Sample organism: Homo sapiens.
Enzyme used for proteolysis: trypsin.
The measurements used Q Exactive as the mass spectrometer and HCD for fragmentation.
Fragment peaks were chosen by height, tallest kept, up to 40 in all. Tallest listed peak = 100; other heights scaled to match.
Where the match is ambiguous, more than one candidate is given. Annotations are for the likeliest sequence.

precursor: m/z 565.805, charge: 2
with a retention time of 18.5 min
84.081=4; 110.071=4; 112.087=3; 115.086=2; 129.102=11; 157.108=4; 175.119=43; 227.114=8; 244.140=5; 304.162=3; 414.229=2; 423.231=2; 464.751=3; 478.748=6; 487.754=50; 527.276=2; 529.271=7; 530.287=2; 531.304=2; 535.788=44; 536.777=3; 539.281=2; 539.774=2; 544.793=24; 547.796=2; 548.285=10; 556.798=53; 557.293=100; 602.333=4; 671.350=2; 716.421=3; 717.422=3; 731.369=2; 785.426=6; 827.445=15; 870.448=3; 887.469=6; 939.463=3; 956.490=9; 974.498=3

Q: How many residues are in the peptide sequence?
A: Peptide length = 10 residues.

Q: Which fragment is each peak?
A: y1 +R at 175.119, y2 +E at 304.162, y4 +AR at 531.304, y5 +A at 602.333, y6 +E at 731.369, y8 +GV at 887.469, b2 +SR at 244.140, b5 +GVE at 529.271, b7 +AA at 671.350, b8 +R at 827.445, b8(2+) at 414.229, b9 +E at 956.490, b9(2+) at 478.748, y1-18 at 157.108, y8-17 at 870.448, b2-17 at 227.114, b9-17 at 939.463, prec-18(2+) at 556.798, prec-17(2+) at 557.293, R-17 immonium at 112.087

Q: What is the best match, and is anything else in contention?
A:
- SRGVEAARER, almost certain, 99%

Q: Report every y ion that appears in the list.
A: y1, y2, y4, y5, y6 and y8.

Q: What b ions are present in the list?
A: b2, b5, b7, b8 and b9.

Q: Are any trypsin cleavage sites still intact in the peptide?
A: 2, located after R2 and R8.